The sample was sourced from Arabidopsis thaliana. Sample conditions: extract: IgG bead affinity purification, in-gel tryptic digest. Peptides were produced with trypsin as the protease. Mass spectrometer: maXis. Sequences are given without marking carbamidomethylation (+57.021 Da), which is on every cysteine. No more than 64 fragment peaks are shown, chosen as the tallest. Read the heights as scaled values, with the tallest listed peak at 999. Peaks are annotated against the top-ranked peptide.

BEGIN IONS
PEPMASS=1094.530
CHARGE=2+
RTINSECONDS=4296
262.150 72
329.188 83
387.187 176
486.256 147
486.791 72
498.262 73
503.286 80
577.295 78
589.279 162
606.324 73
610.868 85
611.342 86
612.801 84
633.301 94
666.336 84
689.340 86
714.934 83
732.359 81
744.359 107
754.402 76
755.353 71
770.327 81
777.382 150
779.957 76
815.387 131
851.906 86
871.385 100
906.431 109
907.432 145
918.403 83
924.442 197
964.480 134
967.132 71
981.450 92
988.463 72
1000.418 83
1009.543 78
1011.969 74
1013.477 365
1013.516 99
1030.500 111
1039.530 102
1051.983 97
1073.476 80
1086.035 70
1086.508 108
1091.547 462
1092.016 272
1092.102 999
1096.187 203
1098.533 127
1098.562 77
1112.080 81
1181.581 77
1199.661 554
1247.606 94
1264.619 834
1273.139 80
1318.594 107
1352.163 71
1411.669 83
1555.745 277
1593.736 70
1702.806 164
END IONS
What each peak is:
| m/z | ion |
|---|---|
| 1264.619 | y11 |
| 1555.745 | y14 |
| 924.442 | b9 |
| 387.187 | b4 |
| 1702.806 | y15 |
| 777.382 | b8 |
| 486.256 | b5 |
| 906.431 | b9-18 |
| 1013.516 | y18-18^2+ |
| 1247.606 | y11-17 |
| 851.906 | y15^2+ |
| 1411.669 | y12 |
| 503.286 | y4 |
| 262.150 | y2 |
| 1086.035 | parent-17^2+ |
Suggested sequence: GSEIVFGSFPEDFSSVLQSR - 90%
Modified residues: none | Elemental formula: C98H146N24O33 | Calculated monoisotopic mass: 2187.0484 Da | Cleavages seen: 7 of 19 | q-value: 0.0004 | Order not shown by the fragments: G1-I4, G7-S8, P10-V16, L17-Q18, S19-R20